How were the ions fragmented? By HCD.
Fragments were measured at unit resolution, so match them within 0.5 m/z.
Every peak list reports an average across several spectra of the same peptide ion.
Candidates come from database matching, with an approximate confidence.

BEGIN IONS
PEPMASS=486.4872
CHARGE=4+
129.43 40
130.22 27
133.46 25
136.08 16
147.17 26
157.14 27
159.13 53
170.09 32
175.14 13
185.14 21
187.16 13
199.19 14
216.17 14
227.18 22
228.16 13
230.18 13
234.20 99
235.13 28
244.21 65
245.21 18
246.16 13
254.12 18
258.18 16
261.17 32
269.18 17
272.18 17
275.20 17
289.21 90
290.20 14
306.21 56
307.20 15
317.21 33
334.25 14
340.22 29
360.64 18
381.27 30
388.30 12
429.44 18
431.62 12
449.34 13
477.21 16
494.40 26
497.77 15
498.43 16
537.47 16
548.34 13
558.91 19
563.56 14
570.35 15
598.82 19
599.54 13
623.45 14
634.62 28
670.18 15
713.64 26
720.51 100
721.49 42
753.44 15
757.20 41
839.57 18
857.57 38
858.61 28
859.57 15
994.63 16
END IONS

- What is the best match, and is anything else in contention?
  WFPSSAAAMHHPEIFSK
ID confidence: very high

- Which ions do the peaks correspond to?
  {"y1": 147.17, "y2": 234.20, "y3": 381.27, "y4": 494.40, "y5": 623.45, "y6": 720.51, "y7": 857.57, "y7^2+": 429.44, "y8": 994.63, "y8^2+": 497.77, "y9^2+": 563.56, "y10^2+": 598.82, "y11^2+": 634.62, "y12^2+": 670.18, "y13^2+": 713.64, "y14^2+": 757.20, "b2": 334.25, "a2": 306.21, "y2-18 or b3^2+": 216.17, "immonium W": 159.13, "y6 isotope": 721.49}